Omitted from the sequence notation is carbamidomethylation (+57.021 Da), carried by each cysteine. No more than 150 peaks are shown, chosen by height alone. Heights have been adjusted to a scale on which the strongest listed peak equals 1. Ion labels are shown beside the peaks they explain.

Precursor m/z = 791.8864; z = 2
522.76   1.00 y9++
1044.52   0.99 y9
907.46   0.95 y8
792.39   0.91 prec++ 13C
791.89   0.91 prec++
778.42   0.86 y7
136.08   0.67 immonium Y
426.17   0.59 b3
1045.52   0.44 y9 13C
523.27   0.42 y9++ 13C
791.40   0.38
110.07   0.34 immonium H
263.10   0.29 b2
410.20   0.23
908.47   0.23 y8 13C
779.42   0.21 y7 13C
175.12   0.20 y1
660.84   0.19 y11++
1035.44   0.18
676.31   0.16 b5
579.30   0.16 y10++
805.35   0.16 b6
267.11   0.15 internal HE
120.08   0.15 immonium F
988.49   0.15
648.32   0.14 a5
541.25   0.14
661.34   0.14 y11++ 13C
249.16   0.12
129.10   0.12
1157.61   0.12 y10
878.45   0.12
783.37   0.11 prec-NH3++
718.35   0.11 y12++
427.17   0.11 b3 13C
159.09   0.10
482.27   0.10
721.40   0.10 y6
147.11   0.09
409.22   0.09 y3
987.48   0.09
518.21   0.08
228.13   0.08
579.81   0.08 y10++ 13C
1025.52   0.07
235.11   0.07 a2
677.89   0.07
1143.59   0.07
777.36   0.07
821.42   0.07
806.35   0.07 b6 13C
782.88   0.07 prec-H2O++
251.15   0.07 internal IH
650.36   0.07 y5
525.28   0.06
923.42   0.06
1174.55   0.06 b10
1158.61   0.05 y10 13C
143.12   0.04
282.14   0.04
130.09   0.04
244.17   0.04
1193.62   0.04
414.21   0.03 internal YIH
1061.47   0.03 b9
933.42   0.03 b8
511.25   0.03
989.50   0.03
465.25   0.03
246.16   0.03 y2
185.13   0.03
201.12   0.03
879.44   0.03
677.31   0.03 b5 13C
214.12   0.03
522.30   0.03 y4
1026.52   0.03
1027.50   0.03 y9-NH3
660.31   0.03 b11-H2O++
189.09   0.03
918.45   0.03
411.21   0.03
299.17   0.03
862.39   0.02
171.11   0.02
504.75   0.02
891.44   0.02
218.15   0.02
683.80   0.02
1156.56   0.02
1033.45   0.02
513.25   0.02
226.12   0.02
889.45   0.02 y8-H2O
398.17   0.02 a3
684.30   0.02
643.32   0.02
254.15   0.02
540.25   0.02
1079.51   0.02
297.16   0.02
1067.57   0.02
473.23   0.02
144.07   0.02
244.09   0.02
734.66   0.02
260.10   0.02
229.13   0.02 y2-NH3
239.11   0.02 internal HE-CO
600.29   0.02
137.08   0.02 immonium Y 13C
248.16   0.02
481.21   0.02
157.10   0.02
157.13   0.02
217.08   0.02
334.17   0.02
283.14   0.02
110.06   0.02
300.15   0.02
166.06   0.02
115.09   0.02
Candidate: FDYIHEGAQIYAR, almost certain, 99%
Monoisotopic mass: 1581.7576 Da; Error: +0.4 ppm; Share of listed intensity explained: 76%; Cleavages seen: 12 of 12; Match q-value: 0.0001; Observed mass: 1581.758 Da; Order taken from the database: none

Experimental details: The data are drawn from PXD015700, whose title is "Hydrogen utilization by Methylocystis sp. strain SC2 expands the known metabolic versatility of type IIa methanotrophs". Species of origin: Methylocystis hydrogenophila. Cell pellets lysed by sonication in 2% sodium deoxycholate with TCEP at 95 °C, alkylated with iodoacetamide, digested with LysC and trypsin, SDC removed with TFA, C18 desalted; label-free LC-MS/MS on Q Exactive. Sample conditions: strain: SC2; material: cells. Cleavage enzyme: trypsin. Tandem mass spectra were obtained on Q Exactive.